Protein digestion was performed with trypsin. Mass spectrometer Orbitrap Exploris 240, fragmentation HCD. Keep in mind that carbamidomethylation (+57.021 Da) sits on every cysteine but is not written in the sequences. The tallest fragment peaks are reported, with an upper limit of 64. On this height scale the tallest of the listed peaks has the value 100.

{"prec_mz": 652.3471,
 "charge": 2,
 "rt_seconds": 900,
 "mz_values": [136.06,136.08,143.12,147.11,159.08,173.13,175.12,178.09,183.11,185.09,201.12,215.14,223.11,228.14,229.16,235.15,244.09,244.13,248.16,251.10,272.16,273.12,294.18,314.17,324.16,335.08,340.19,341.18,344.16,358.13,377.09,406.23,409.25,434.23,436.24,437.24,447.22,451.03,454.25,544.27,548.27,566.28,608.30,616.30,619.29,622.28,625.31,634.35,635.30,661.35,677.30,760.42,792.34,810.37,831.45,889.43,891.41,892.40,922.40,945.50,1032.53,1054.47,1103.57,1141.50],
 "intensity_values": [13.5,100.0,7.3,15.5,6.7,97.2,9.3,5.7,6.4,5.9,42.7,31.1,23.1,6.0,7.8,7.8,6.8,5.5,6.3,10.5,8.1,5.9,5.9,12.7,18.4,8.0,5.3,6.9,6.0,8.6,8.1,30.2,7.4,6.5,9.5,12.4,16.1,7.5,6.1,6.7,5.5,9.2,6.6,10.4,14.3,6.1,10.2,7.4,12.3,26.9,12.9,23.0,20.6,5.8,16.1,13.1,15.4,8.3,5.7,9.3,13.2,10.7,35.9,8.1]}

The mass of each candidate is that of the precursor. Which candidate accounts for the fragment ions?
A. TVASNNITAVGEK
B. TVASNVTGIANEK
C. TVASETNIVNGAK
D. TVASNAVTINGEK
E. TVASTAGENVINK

Candidate D.

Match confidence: 99%
Fragment assignments: 147.11: y_1; 173.13: a_2; 183.11: b_2-H2O; 201.12: b_2; 272.16: b_3; 273.12: internal ASN; 341.18: b_4-H2O; 344.16: internal ASNA; 447.22: y_4; 544.27: b_6; 661.35: y_6; 760.42: y_7; 831.45: y_8; 945.50: y_9; 1032.53: y_10; 1103.57: y_11
Another precursor seems to contribute: YSYVDENGETK (2+), giving 248.16: y_2; 251.10: b_2; 434.23: y_4; 548.27: y_5; 792.34: y_7; 891.41: y_8; 1054.47: y_9; 1141.50: y_10